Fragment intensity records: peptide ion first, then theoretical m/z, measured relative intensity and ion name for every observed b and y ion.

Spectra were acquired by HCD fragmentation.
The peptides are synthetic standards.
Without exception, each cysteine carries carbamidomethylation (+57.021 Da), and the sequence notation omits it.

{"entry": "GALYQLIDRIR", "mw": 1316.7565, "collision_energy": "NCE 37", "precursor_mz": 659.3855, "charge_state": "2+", "ions": [[129.066,11,"b2"],[175.119,78,"y1"],[242.150,100,"b3"],[288.203,26,"y2"],[393.253,6,"y6^2+"],[405.213,33,"b4"],[444.304,71,"y3"],[457.283,13,"y7^2+"],[533.272,9,"b5"],[538.814,36,"y8^2+"],[559.331,10,"y4"],[595.356,24,"y9^2+"],[630.875,7,"y10^2+"],[646.356,9,"b6"],[672.415,11,"y5"],[759.440,4,"b7"],[785.499,18,"y6"],[913.558,14,"y7"],[1030.568,25,"b9"],[1076.621,8,"y8"],[1143.652,7,"b10"],[1189.705,3,"y9"]]}

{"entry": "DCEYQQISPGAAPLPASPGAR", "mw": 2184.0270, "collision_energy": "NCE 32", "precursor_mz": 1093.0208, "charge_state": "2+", "ions": [[175.119,5,"y1"],[276.065,18,"b2"],[303.178,1,"y3"],[400.230,30,"y4"],[405.107,45,"b3"],[487.262,15,"y5"],[558.299,2,"y6"],[568.171,22,"b4"],[581.322,1,"y13^2+"],[655.352,58,"y7"],[696.229,13,"b5"],[768.436,2,"y8"],[824.288,19,"b6"],[865.489,51,"y9"],[936.526,26,"y10"],[937.372,9,"b7"],[1024.404,4,"b8"],[1064.585,10,"y12"],[1161.637,100,"y13"],[1248.670,91,"y14"],[1320.552,1,"b12"],[1361.754,21,"y15"],[1489.812,10,"y16"],[1617.871,3,"y17"]]}

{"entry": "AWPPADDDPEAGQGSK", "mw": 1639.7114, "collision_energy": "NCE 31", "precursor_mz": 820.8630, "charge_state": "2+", "ions": [[234.145,1,"y2"],[258.124,6,"b2"],[291.166,3,"y3"],[476.246,2,"y5"],[547.283,3,"y6"],[643.778,11,"y13^2+"],[692.305,100,"y14^2+"],[773.379,15,"y8"],[888.406,2,"y9"],[1003.433,2,"y10"],[1118.460,2,"y11"],[1189.497,2,"y12"],[1286.550,6,"y13"],[1383.602,3,"y14"]]}

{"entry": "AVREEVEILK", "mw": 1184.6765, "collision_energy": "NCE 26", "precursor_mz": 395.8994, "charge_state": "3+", "ions": [[147.113,35,"y1"],[164.111,2,"b3^2+"],[171.113,8,"b2"],[187.144,1,"y3^2+"],[228.632,3,"b4^2+"],[260.197,37,"y2"],[293.153,11,"b5^2+"],[301.200,4,"y5^2+"],[327.214,4,"b3"],[342.687,2,"b6^2+"],[373.281,25,"y3"],[407.209,1,"b7^2+"],[456.257,9,"b4"],[502.324,66,"y4"],[508.293,78,"y8^2+"],[557.827,55,"y9^2+"],[585.299,100,"b5"],[601.392,15,"y5"],[684.367,24,"b6"],[730.435,1,"y6"],[813.410,15,"b7"],[859.477,2,"y7"],[926.494,4,"b8"]]}

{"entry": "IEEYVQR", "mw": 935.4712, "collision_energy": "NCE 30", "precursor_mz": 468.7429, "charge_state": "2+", "ions": [[175.119,9,"y1"],[243.134,30,"b2"],[283.158,2,"y4^2+"],[303.178,10,"y2"],[372.177,5,"b3"],[402.246,13,"y3"],[565.309,30,"y4"],[694.352,100,"y5"],[823.394,65,"y6"]]}

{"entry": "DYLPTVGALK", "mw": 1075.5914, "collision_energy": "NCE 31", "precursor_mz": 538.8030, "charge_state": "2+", "ions": [[147.113,2,"y1"],[260.197,2,"y2"],[279.098,60,"b2"],[331.234,2,"y3"],[343.216,25,"y7^2+"],[388.255,8,"y4"],[392.182,3,"b3"],[399.758,3,"y8^2+"],[487.324,8,"y5"],[588.372,8,"y6"],[685.424,100,"y7"],[798.508,14,"y8"]]}

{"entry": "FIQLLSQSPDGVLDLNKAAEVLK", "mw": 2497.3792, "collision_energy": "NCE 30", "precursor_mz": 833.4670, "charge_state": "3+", "ions": [[147.113,12,"y1"],[260.197,14,"y2"],[261.160,29,"b2"],[359.265,11,"y3"],[389.218,100,"b3"],[488.308,8,"y4"],[502.302,44,"b4"],[559.345,7,"y5"],[615.386,11,"b5"],[630.382,11,"y6"],[685.406,18,"y13^2+"],[702.419,2,"b6"],[742.920,3,"y14^2+"],[758.477,7,"y7"],[791.446,77,"y15^2+"],[834.962,72,"y16^2+"],[872.520,10,"y8"],[898.991,10,"y17^2+"],[942.507,91,"y18^2+"],[985.604,16,"y9"],[999.049,46,"y19^2+"],[1055.591,24,"y20^2+"],[1100.631,21,"y10"],[1119.621,7,"y21^2+"],[1120.102,4,"b21^2+"],[1213.715,26,"y11"],[1369.805,9,"y13"],[1581.885,14,"y15"]]}

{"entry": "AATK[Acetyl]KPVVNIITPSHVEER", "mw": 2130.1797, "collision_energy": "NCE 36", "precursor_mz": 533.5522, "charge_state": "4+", "ions": [[143.081,18,"b2"],[175.119,12,"y1"],[244.129,2,"b3"],[304.162,19,"y2"],[335.169,26,"y5^2+"],[378.685,15,"y6^2+"],[414.235,1,"b4"],[427.212,70,"y7^2+"],[433.204,13,"y3"],[476.285,1,"b9^2+"],[477.736,47,"y8^2+"],[530.626,1,"y14^3+"],[532.273,23,"y4"],[534.278,5,"y9^2+"],[542.330,4,"b5"],[590.820,2,"y10^2+"],[639.382,2,"b6"],[669.331,15,"y5"],[738.451,10,"b7"],[756.363,22,"y6"],[795.436,2,"y14^2+"],[837.519,2,"b8"],[853.416,100,"y7"],[859.483,1,"y15^2+"],[951.562,6,"b9"],[954.464,50,"y8"],[1067.548,27,"y9"],[1180.632,2,"y10"],[1294.675,1,"y11"]]}